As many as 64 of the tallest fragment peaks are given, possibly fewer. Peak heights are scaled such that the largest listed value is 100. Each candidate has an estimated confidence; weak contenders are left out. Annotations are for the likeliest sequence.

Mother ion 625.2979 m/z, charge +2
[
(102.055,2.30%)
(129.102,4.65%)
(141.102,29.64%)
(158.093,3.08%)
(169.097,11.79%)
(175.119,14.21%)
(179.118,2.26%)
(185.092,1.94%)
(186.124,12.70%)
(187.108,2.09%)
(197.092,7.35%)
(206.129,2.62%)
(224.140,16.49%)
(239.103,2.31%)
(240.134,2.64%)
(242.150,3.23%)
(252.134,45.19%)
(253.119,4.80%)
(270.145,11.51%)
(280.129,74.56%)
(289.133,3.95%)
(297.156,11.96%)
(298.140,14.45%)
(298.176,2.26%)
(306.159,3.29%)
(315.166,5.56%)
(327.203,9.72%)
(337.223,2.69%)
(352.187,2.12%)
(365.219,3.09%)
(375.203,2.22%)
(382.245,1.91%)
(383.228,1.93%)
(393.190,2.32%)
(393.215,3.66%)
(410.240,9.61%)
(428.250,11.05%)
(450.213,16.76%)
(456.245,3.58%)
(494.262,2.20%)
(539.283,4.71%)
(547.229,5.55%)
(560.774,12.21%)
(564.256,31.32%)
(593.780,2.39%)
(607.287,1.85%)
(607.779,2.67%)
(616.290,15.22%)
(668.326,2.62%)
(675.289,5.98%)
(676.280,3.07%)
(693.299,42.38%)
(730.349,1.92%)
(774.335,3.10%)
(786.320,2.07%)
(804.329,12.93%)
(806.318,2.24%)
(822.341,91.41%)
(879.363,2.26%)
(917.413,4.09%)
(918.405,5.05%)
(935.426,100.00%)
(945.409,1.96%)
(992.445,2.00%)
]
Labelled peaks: y8 = 935.426 | y7 = 822.341 | y6 = 693.299 | y5 = 564.256 | y4 = 450.213 | precursor-H2O^2 = 616.290 | b2-NH3 = 298.140 | y1 = 175.119 | y7-H2O = 804.329 | y9^2 = 560.774 | b2-H2O = 297.156 | b3 = 428.250 | b3-H2O = 410.240 | y6-H2O = 675.289 | b2 = 315.166 | y5-NH3 = 547.229 | y8-NH3 = 918.405 | b4-H2O = 539.283 | y8-H2O = 917.413 | y2-NH3 = 289.133 | y2 = 306.159 | y1-NH3 = 158.093 | b5-H2O = 668.326 | y3 = 393.190 | a1 = 102.055
Peptide: EK(cam)IEENGSMR
P(correct): 55%
Alternatives: (cam)-EKIEENGSMR 20%

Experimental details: Sample organism: Rattus norvegicus. Sample conditions: method: nanoLC-MS/MS, data-dependent acquisition, label-free. Proteins were proteolysed with trypsin.